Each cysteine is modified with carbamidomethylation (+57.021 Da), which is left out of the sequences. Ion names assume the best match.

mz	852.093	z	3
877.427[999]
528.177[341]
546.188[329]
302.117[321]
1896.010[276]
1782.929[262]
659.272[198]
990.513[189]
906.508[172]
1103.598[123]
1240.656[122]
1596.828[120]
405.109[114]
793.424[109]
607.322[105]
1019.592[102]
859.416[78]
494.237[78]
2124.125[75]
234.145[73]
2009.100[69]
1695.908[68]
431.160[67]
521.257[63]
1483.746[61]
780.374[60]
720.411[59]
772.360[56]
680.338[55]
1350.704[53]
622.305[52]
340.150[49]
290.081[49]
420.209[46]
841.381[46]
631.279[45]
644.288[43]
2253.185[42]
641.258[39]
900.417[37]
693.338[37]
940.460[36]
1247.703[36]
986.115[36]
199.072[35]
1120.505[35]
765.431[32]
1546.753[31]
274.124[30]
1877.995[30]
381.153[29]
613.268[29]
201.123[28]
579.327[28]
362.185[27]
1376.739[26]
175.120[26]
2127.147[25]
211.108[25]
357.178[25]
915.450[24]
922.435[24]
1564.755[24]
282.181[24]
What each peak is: y9 877.427, b4-18 528.177, b4 546.188, b2 302.117, y18 1896.010, y17 1782.929, b5 659.272, y10 990.513, y11 1103.598, y12 1240.656, y15 1596.828, internal-CED 405.109, y9-18 859.416, internal-LDQH 494.237, y20 2124.125, y2 234.145, y19 2009.100, y16 1695.908, b3 431.160, y5 521.257, y14 1483.746, y8 780.374, b6 772.360, y13-18 1350.704, y6 622.305, internal-CE 290.081, y4 420.209, b7-18 841.381, a5 631.279, y21 2253.185, b5-18 641.258, y7 693.338, b13-18 1546.753, a2 274.124, y18-18 1877.995, internal-DQH 381.153, internal-LS 201.123, internal-LDQ 357.178
Candidate: [Formyl]-ICEDILSVLDQHLIPSATTGESK (0.85)
PTMs: formylation on the N-terminus; Molecular formula: C109H180N28O40S; Calculated mass: 2553.2632 Da; Matched intensity: 79%; Cleavages seen: 18 of 22; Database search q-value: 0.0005; Protein match: 14-3-3 domain-containing protein (SMACR_00625, A0A8S8ZRF9); Location: 95-117; Protein's organism: Sordaria macrospora; Observed mass: 2553.257 Da; Residues the ladder does not order: I1-C2, D10-Q11, G20-E21, S22-K23

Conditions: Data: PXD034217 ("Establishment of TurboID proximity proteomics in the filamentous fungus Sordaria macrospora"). organism=Sordaria macrospora. The sample: material: mycelium; medium: Sordaria Westergaard's medium with 50 nM biotin and 40 mg/L arginine; time: 4 days growth; treatment: biotin boost 10 µM, 30 min; extract: biotin affinity purification (Strep-Tactin). Digested with trypsin. For these measurements the instrument was Q Exactive HF. Note that fragments of known charge are reported as if singly charged.